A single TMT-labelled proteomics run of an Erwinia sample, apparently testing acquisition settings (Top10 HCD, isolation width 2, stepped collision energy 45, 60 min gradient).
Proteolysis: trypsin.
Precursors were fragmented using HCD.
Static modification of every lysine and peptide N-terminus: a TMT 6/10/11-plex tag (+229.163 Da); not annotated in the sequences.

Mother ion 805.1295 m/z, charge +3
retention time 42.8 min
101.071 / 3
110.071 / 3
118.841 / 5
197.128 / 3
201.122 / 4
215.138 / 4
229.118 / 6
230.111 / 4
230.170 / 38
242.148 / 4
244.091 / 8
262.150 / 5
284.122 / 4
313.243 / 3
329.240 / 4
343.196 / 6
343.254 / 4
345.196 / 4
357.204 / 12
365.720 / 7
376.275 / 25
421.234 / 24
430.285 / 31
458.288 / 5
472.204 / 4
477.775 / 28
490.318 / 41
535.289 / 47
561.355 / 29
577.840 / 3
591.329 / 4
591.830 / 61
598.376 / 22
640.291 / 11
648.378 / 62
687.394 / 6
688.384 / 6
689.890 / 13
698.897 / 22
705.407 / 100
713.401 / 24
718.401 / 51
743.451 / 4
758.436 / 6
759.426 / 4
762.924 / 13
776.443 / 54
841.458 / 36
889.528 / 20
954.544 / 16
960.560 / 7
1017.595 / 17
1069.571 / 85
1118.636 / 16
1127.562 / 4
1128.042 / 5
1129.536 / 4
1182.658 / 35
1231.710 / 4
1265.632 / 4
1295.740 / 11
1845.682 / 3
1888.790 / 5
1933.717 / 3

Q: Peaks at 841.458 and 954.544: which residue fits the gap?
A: They sit 113.086 apart, and that matches leucine or isoleucine (L/I) (residue mass 113.084).

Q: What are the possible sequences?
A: VTPADQIDIITGALAGSANK (probable)

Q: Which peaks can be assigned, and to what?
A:
mz,ion
101.071,immonium Q
197.128,internal IT-H2O
201.122,internal ID-CO
215.138,internal IT
229.118,internal ID
230.111,internal TGA
230.170,cleaved tag
242.148,internal QI
244.091,internal DQ
284.122,internal PAD
329.240,b1
343.196,internal ITGA
376.275,y1
430.285,b2
472.204,internal DQID
490.318,y2
561.355,y3
598.376,b4
640.291,internal PADQID
687.394,y5-H2O
688.384,y5-NH3
705.407,y5
713.401,b5
758.436,y6-H2O
759.426,y6-NH3
776.443,y6
841.458,b6
889.528,y7
954.544,b7
960.560,y8
1017.595,y9
1069.571,b8
1118.636,y10
1182.658,b9
1231.710,y11
1295.740,b10

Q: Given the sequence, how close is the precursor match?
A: By calculation the m/z is 805.1283, which means an error of +1.5 ppm.